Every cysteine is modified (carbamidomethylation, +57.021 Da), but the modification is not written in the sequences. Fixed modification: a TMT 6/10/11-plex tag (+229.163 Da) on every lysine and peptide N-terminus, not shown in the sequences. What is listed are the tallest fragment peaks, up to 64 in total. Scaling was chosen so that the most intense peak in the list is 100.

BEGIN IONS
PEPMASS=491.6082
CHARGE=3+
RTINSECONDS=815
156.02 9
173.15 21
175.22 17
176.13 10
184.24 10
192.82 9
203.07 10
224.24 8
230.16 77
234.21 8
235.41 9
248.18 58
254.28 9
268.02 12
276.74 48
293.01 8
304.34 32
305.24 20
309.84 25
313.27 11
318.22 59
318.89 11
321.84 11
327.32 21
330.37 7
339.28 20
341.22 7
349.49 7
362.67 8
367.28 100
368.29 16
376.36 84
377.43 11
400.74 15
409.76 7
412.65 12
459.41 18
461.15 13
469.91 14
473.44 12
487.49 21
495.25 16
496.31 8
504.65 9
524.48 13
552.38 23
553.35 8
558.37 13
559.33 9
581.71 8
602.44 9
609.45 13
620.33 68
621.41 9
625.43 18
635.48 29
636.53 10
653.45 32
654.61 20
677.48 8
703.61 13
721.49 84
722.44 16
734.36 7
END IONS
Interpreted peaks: 184.24 b1^2+; 248.18 b2^2+; 276.74 b3^2+; 318.22 b4-H2O^2+; 327.32 b4^2+; 339.28 a1; 367.28 b1; 368.29 b1 isotope; 376.36 y1; 377.43 y1 isotope; 552.38 b3; 553.35 b3 isotope; 602.44 y3-H2O; 620.33 y3; 621.41 y3 isotope; 653.45 b4; 721.49 y4; 722.44 y4 isotope
Peptide candidates:
- HQGTVTEDK, high, 99%
Elemental formula: C57[13C]8H107N15[15N]2O21 | Precursor mass error: -0.6 ppm | Intensity explained: 51% | Bond coverage: 7 of 8 | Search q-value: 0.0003 | Source protein: SWI/SNF complex subunit SMARCC2 (SMARCC2, Q8TAQ2) | Position in protein: 163-171 | Organism: Homo sapiens | Order taken from the database: E7-D8

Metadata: This one is from Homo sapiens. Digestion enzyme: trypsin. The instrument was Orbitrap Fusion, and the fragmentation method was HCD. Fragment m/z values are accurate only to about 0.5.